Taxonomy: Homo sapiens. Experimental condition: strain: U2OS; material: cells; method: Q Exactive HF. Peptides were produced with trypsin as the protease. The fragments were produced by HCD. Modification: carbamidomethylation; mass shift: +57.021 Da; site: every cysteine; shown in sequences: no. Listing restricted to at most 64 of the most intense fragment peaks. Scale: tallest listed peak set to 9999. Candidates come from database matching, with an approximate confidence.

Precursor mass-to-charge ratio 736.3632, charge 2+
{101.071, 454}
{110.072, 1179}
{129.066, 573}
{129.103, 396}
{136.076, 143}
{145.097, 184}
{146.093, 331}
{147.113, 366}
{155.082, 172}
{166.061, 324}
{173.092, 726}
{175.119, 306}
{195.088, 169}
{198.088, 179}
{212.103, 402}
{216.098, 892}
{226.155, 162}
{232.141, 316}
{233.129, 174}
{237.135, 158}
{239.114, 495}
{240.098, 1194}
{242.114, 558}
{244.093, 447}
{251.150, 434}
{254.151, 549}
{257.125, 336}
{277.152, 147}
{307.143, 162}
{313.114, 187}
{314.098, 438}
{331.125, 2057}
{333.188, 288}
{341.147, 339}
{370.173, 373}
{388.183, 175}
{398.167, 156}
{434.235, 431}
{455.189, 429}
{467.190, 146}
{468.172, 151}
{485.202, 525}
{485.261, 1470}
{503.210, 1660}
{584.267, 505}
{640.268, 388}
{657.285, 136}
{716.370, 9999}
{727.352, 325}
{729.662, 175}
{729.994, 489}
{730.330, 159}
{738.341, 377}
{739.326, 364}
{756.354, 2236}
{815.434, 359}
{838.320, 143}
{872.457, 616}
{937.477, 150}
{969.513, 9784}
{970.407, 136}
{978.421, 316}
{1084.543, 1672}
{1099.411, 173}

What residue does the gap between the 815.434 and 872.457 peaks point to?
The gap equals 57.023 and corresponds to glycine (G), which has a residue mass of 57.021.

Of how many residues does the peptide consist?
It has 15 residues.

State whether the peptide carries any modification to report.
No, none.

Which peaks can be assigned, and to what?
175.119 -> y1 | 232.141 -> y2 | 333.188 -> y3 | 434.235 -> y4 | 716.370 -> y7 | 815.434 -> y8 | 872.457 -> y9 | 969.513 -> y10 | 485.261 -> y10(2+) | 1084.543 -> y11 | 173.092 -> b2 | 388.183 -> b4 | 503.210 -> b5 | 657.285 -> b7 | 756.354 -> b8 | 155.082 -> b2-18 | 242.114 -> b3-18 | 370.173 -> b4-18 | 485.202 -> b5-18 | 738.341 -> b8-18 | 739.326 -> b8-17 | 145.097 -> a2 | 727.352 -> precursor-18(2+) | 198.088 -> int. SQ-18 | 212.103 -> int. PN | 216.098 -> int. SQ | 244.093 -> int. QD | 254.151 -> int. PGV | 313.114 -> int. SQD-18 | 331.125 -> int. SQD | 341.147 -> int. QDP | 398.167 -> int. QDPG | 101.071 -> Imm-Q

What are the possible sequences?
ATSQDPGVPNATTGR
ID confidence: 99%

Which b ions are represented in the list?
b2, b4, b5, b7 and b8.

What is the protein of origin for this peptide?
Forkhead box protein S1 (FOXS1, O43638), residues 136 to 150.